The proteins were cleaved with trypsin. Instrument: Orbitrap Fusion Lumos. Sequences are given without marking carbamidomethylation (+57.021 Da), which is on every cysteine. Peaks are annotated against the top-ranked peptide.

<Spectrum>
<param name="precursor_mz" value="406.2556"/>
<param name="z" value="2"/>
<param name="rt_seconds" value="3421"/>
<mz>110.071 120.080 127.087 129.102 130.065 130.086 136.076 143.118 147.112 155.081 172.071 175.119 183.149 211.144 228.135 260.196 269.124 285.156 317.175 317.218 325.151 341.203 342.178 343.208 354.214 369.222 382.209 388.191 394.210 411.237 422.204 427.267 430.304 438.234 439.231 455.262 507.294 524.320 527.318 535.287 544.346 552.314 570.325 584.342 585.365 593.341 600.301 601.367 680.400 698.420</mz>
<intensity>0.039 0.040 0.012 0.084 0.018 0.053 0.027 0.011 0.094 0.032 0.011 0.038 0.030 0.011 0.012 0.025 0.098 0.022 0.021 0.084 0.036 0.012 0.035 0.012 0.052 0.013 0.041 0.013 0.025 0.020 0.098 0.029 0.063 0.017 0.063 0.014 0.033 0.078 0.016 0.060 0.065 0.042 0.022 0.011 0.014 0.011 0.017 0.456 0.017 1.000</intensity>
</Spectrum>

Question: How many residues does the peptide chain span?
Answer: Its length is 8 residues.

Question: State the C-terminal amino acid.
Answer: K, that is, lysine.

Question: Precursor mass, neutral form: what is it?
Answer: (m/z − 1.00728) × 2 = 810.497 Da.

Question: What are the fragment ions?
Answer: y1 = 147.112, y2 = 260.196, y3 = 317.218, y4 = 430.304, y5 = 544.346, y6 = 601.367, y7 = 698.420, b2 = 211.144, b4 = 382.209, b6 = 552.314, y1-H2O = 129.102, y1-NH3 = 130.086, y5-NH3 = 527.318, y6-NH3 = 584.342, y7-NH3 2+ = 341.203, b6-NH3 = 535.287, a2 = 183.149, a4 = 354.214, a6 = 524.320, int(PG-CO) = 127.087, int(PG) = 155.081, int(GN) = 172.071, int(NL) = 228.135, int(PGN) = 269.124, int(GNL) = 285.156, int(GNLG) = 342.178, int(PGNLG) = 439.231

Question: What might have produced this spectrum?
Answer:
#1 LPGNLGLK [99%]

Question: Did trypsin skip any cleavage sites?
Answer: Missed cleavages: none.

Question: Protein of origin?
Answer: Carboxylic ester hydrolase (g.22879, A0A1B6GRY2, Cuerna arida), residues 191 to 198 (other genes whose proteins hold it: 13).

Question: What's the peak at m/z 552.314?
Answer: Identity of m/z 552.314: b6 - the first 6 residues (LPGNLG), charge 1+.